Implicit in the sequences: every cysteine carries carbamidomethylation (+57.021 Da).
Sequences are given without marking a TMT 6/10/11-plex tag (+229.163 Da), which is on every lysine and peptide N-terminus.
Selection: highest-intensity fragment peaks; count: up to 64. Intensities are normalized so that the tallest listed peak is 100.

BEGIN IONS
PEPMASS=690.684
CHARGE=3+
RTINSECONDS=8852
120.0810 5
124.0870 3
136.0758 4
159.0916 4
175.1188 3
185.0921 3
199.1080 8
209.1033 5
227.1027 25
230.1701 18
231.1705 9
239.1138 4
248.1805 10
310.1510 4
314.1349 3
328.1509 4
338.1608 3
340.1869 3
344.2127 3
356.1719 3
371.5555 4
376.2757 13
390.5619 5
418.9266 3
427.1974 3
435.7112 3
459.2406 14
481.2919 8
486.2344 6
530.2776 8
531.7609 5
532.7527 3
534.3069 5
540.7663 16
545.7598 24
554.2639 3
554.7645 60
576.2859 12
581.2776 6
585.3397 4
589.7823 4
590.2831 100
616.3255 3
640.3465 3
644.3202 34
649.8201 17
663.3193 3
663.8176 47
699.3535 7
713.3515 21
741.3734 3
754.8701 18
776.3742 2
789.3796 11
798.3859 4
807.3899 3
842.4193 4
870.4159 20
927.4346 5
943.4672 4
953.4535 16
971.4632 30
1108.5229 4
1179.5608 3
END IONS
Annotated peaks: 120.0810 (immonium F); 185.0921 (int. SP); 199.1080 (int. PE-CO); 209.1033 (int. HA); 227.1027 (int. PE); 230.1701 (cleaved tag); 231.1705 (y2); 239.1138 (int. TH); 310.1510 (int. THA); 314.1349 (int. SPE); 328.1509 (int. PET); 340.1869 (int. PEI); 344.2127 (b1); 356.1719 (int. HAF); 459.2406 (b2); 530.2776 (b3); 545.7598 (b8-H2O 2+); 554.7645 (b8 2+); 581.2776 (b9-H2O 2+); 590.2831 (b9 2+); 616.3255 (a4); 644.3202 (b4); 663.8176 (b10 2+); 713.3515 (b11 2+); 741.3734 (b5); 754.8701 (b12-H2O 2+); 798.3859 (b13-H2O 2+); 807.3899 (b13 2+); 842.4193 (a6); 870.4159 (b6); 943.4672 (a7); 953.4535 (b7-H2O); 971.4632 (b7); 1108.5229 (b8); 1179.5608 (b9)
Best hit: NDANPETHAFVTSPEIV
Est. probability: 99%
Close rivals: none in contention
Mods: only the fixed ones; Formula: C88[13C]4H141N22[15N]O31; Calculated mass: 2069.0268 Da; Intensity explained: 75%; Bonds covered: 13 of 16; From protein: Aconitate hydratase, mitochondrial (ACO2, Q99798); Protein positions: 480-496; Taxon: Homo sapiens; Measured neutral mass: 2069.030 Da; Residues the ladder does not order: T12-S13, P14-E15, I16-V17

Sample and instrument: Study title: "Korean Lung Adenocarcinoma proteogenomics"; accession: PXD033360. organism=Homo sapiens. Sample conditions: material: lung tissue; clinical group: never-smoker lung adenocarcinoma without EGFR or ALK alteration; extract: tryptic peptides, high-pH reversed-phase fraction, global proteome; fraction: 12. enzyme=trypsin. Acquisition: HCD on Q Exactive.